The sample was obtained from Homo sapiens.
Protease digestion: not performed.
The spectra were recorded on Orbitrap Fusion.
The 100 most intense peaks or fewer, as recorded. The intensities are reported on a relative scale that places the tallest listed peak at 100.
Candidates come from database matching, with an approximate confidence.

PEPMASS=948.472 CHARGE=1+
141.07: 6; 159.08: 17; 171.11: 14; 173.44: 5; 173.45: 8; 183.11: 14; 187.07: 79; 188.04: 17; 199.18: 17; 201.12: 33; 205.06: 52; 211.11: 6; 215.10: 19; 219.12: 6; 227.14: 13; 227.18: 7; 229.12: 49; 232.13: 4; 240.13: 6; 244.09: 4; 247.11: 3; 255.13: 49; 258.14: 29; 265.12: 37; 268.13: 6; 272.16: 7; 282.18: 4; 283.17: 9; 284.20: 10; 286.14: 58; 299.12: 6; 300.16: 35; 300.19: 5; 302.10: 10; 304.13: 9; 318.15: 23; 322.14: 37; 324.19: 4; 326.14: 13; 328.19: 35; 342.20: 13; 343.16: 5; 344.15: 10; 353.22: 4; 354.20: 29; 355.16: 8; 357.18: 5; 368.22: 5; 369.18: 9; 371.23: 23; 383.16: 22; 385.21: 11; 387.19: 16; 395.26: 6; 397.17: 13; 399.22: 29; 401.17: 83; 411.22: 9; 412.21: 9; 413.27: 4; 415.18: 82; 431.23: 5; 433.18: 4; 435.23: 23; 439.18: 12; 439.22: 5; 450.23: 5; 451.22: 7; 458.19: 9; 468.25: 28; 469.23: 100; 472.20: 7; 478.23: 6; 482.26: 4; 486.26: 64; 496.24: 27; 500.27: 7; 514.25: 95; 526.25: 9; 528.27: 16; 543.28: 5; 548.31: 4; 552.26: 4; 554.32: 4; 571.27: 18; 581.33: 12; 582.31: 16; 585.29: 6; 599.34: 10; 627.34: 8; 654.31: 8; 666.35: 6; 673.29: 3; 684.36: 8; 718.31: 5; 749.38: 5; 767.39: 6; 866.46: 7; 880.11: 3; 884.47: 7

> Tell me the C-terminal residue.
Valine, i.e. V.

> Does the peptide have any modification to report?
Yes, it carries oxidation on M8.

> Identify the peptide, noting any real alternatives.
GEVDLIGM[Oxidation]V - 99%

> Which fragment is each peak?
  265.12 y2
  322.14 y3
  435.23 y4
  548.31 y5
  187.07 b2
  286.14 b3
  401.17 b4
  514.25 b5
  627.34 b6
  684.36 b7
  201.12 y2-CH4SO
  247.11 y2-H2O
  304.13 y3-H2O
  371.23 y4-CH4SO
  383.16 b4-H2O
  496.24 b5-H2O
  666.35 b7-H2O
  767.39 b8-CH4SO
  159.08 a2
  258.14 a3
  486.26 a5
  599.34 a6
  884.47 p-CH4SO
  284.20 internal-LIG
  318.15 internal-IGM[Oxidation]
  326.14 internal-EVD-H2O
  328.19 internal-VDL
  342.20 internal-DLI
  344.15 internal-EVD
  399.22 internal-DLIG
  431.23 internal-LIGM[Oxidation]

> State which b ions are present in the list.
b2, b3, b4, b5, b6 and b7.

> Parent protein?
Surfeit locus protein 1 (SURF1, Q15526), residues 199 to 207.

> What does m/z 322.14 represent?
mz=322.14; ion=y3; description=the last 3 residues (GMV), charge 1+